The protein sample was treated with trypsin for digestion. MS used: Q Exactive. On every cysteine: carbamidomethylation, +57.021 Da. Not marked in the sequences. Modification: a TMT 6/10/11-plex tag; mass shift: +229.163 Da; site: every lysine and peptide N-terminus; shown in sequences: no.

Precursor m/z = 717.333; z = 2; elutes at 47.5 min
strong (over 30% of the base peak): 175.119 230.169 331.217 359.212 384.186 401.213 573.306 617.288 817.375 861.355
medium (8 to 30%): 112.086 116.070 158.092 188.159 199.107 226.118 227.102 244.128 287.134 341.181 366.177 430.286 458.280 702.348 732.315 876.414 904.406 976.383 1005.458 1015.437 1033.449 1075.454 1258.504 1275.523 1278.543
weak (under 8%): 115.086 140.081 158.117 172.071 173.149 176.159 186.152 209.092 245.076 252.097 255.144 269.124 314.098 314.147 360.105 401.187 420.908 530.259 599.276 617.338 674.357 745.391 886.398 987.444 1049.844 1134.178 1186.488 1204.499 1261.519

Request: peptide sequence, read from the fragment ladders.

Taking the precursor at m/z 717.333 with its charge of 2+, we get a neutral mass of 1432.651 Da.

With water plus a proton (19.018) as the starting point, the y ladder from the C-terminus reads:
y1 175.119: +156.101 = R
y3 401.213: +226.094 = a gap that fits E + P (order open)
y4 530.259: +129.046 = E
y5 617.288: +87.029 = S
y6 732.315: +115.027 = D
y7 861.355: +129.040 = E
y8 976.383: +115.028 = D
y9 1075.454: +99.071 = V
Remainder from the last y ion to MH+: 358.20 = E with the terminal +229.16

The b ions, taken from the N-terminus, build up from a proton (1.007):
b1 359.212: +358.205 = E with the terminal +229.16
b2 458.280: +99.068 = V
b3 573.306: +115.026 = D
b4 702.348: +129.042 = E
b5 817.375: +115.027 = D
b6 904.406: +87.031 = S
b7 1033.449: +129.043 = E
Delta mass, final b ion to full peptide (MH+ minus water): 382.20 = an unread stretch

Partial sequence: EVDEDSE[226.094]R.

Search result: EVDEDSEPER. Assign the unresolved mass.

PE accounts for the 226.094 gap (calc. 226.095).
Whole peptide: calculated 1432.652 Da, measured 1432.651.

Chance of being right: 99%
Peak identities: 175.119 = y(1); 401.213 = y(3); 530.259 = y(4); 617.288 = y(5); 732.315 = y(6); 861.355 = y(7); 976.383 = y(8); 1075.454 = y(9); 359.212 = b(1); 458.280 = b(2); 573.306 = b(3); 702.348 = b(4); 817.375 = b(5); 904.406 = b(6); 1033.449 = b(7); 158.092 = y(1)-17; 287.134 = y(2)-17; 384.186 = y(3)-17; 599.276 = y(5)-18; 886.398 = b(6)-18; 1015.437 = b(7)-18; 331.217 = a(1); 430.286 = a(2); 674.357 = a(4); 876.414 = a(6); 1005.458 = a(7); 199.107 = EP-28 internal; 209.092 = EP-18 internal; 227.102 = EP internal; 245.076 = DE internal; 360.105 = DED internal; 112.086 = R-17 immonium; 230.169 = whole tag